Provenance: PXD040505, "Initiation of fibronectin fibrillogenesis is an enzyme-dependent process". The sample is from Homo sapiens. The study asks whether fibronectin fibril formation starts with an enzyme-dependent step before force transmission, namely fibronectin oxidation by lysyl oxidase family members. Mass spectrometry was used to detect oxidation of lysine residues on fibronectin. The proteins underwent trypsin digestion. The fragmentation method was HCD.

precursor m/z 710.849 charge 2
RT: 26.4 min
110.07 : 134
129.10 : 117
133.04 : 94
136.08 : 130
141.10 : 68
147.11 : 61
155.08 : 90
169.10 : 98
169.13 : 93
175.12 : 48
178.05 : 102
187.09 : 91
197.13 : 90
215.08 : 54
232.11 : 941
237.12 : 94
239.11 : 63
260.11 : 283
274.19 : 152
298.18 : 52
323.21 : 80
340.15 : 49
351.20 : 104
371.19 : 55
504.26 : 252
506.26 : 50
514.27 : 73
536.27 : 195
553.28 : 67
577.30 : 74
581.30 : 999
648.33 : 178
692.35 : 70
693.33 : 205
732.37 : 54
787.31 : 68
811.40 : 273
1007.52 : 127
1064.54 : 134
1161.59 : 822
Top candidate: C(cam)VPGPVYAASSGQK [confident, 99%]
Molecular formula: C61H97N17O20S | Calculated monoisotopic mass: 1419.6816 Da | Cleavages seen: 8 of 13 | Source protein: Lysyl oxidase homolog 3 (LOXL3, P58215) | Residues: 281-294 | Organism: Homo sapiens | Precursor neutral mass: 1419.683 Da
Explained peaks:
  129.10 y1-H2O
  133.04 a1
  136.08 Imm-Y
  147.11 y1
  155.08 internal PG
  169.13 internal VP-CO
  197.13 internal VP
  232.11 a2
  260.11 b2
  351.20 internal VPGP
  504.26 y10 2+
  506.26 y5
  514.27 internal PGPVY
  577.30 y6
  581.30 y12 2+
  648.33 y7
  811.40 y8
  1007.52 y10
  1064.54 y11
  1161.59 y12